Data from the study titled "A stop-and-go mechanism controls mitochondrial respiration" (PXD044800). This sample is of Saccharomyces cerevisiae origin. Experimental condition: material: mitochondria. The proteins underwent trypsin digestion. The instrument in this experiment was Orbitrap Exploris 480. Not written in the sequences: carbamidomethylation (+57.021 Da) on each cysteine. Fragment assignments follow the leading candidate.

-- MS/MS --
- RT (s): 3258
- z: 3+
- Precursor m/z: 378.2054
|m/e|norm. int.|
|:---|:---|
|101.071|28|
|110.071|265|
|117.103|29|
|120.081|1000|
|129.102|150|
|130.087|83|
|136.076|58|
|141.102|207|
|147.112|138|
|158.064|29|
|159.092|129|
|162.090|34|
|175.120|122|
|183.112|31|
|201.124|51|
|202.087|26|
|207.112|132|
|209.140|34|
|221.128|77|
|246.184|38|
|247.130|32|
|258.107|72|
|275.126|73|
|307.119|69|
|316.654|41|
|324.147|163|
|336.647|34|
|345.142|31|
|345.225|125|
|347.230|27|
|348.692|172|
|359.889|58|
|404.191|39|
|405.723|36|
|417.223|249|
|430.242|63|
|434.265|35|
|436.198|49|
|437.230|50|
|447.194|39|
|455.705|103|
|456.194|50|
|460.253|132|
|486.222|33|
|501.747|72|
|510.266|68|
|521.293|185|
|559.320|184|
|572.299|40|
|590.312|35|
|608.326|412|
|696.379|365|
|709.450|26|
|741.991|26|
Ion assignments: {"110.071": "imm H", "159.092": "imm W", "175.120": "y_1", "345.225": "y_3", "348.692": "y_6^2", "417.223": "y_7^2", "437.230": "b_3", "460.253": "y_4", "501.747": "y_8-17^2", "510.266": "y_8^2", "559.320": "y_5", "696.379": "y_6"}
Candidates:
1. LWHHVDVAR, 0.99
PTMs: none | Monoisotopic mass: 1131.5938 Da | Intensity explained: 33% | Bonds covered: 7 of 8 | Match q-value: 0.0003 | Protein match: Large ribosomal subunit protein uL13m (MRPL23, Q12487) | Taxon: Saccharomyces cerevisiae | Measured neutral mass: 1131.594 Da | Order not shown by the fragments: V7-A8